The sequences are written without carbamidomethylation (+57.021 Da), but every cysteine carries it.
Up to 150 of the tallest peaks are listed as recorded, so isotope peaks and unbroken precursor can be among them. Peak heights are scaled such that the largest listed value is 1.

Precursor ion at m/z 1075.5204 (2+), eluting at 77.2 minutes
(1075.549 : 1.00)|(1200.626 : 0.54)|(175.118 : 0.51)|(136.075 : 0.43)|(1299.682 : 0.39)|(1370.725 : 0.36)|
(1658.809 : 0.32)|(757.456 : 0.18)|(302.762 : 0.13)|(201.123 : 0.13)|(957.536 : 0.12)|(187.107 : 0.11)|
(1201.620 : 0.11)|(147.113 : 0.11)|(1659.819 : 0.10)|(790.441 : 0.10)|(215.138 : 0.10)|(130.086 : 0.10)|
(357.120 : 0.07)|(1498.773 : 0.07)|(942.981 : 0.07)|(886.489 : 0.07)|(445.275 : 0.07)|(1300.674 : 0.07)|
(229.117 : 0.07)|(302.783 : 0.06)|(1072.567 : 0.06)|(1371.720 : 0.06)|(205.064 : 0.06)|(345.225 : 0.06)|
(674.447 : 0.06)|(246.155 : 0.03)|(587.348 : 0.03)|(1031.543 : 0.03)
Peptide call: M[+15.9949]GSTVCQAVQDAEGLELVAR 0.99
Chemical formula: C87H148N26O33S2 | Mass error: +5.5 ppm | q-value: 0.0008 | Order taken from the database: M1-G2, S3-V5, G14-L15, E16-L17
Fragment matches: 175.118 = y1, 246.155 = y2, 345.225 = y3, 587.348 = y5, 757.456 = y7, 886.489 = y8, 957.536 = y9, 1072.567 = y10, 1200.626 = y11, 1299.682 = y12, 1370.725 = y13, 1498.773 = y14, 1658.809 = y15, 205.064 = b2, 201.123 = internal-TV, 1201.620 = y11 isotope, 1300.674 = y12 isotope, 1371.720 = y13 isotope, 1659.819 = y15 isotope

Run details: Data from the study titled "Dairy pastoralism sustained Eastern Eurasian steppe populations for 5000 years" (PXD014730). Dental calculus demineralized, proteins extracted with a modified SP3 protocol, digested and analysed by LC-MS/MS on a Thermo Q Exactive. Recorded for this sample: organism: Homo sapiens (ancient); material: dental calculus; extract: demineralized, SP3 protein extraction. The digest was prepared with trypsin. Tandem mass spectra were obtained on Q Exactive.